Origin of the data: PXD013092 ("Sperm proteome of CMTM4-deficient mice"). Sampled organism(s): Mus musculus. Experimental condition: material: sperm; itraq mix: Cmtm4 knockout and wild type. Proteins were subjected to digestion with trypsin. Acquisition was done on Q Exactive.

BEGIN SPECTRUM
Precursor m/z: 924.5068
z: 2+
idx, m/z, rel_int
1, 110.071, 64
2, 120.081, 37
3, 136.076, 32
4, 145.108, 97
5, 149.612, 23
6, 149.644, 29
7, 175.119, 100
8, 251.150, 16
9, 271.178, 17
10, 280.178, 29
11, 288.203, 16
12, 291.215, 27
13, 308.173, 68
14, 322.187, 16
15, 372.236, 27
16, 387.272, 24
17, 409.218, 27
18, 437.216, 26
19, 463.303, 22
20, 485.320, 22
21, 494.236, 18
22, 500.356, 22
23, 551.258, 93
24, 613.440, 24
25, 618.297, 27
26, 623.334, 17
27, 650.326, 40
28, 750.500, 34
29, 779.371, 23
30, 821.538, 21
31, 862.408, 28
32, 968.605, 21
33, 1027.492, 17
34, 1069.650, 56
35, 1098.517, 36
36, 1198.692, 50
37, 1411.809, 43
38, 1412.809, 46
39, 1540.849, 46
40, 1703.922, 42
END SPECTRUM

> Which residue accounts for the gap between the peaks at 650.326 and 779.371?
For a gap of 129.045, the match is glutamate (E), with residue mass 129.043.

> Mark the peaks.
y1 +R at 175.12 | y2 +L at 288.20 | y3 +V at 387.27 | y4 +I at 500.36 | y5 +L at 613.44 | y6 +H at 750.50 | y7 +A at 821.54 | y8 +F at 968.61 | y9 +T at 1069.65 | y10 +E at 1198.69 | y13 +GGV at 1411.81 | y14 +E at 1540.85 | b1 +[iTRAQ4plex]-Y at 308.17 | b2 +E at 437.22 | b3 +G at 494.24 | b4 +G at 551.26 | b5 +V at 650.33 | b6 +E at 779.37 | b8 +TF at 1027.49 | b9 +A at 1098.52 | b10++ +H at 618.30 | y2-NH3 at 271.18 | b7-H2O at 862.41 | a1 at 280.18 | a2 at 409.22 | HL internal at 251.15 | AHL internal at 322.19 | HLIV internal at 463.30 | immonium H at 110.07 | immonium F at 120.08 | immonium Y at 136.08 | intact tag at 145.11 | y13 isotope at 1412.81

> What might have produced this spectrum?
[iTRAQ4plex]-YEGGVETFAHLIVLR - 0.99

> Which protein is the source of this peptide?
Alpha-1-acid glycoprotein 1 (Orm1, Q60590), residues 110 to 124.